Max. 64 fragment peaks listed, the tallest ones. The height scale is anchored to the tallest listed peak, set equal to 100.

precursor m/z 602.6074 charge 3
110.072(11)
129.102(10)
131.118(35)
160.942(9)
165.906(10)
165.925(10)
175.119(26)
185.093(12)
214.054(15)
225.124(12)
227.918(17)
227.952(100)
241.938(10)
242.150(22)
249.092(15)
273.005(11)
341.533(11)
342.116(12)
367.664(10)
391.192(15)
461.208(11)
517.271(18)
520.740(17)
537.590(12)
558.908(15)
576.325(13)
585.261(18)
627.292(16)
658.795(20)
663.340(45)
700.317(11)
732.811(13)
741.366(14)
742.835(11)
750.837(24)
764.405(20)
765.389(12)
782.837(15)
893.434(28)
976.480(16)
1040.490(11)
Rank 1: LQTM(ox)FEM(ox)ETSGKTDR [99%]
Molecular formula: C73H120N20O29S2
Precursor error: +1.8 ppm
Cleavages seen: 8 of 14
Protein: Mitochondrial ornithine transporter 1 (Slc25a15, A0AAX6QX90)
Taxon: Heterocephalus glaber
Fragment assignments:
175.119	y1+
391.192	y3+
663.340	y6+
893.434	y8+
520.740	y9++
585.261	y10++
658.795	y11++
782.837	y13++
242.150	b2+
750.837	y13-CH4SO++
225.124	b2-NH3+

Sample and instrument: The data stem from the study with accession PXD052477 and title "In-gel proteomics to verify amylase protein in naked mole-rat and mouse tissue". Species listed for the study: Mus musculus and Heterocephalus glaber. Sample conditions: extract: in-gel tryptic digest. The digesting enzyme was trypsin. Acquisition: HCD on Orbitrap Exploris 480.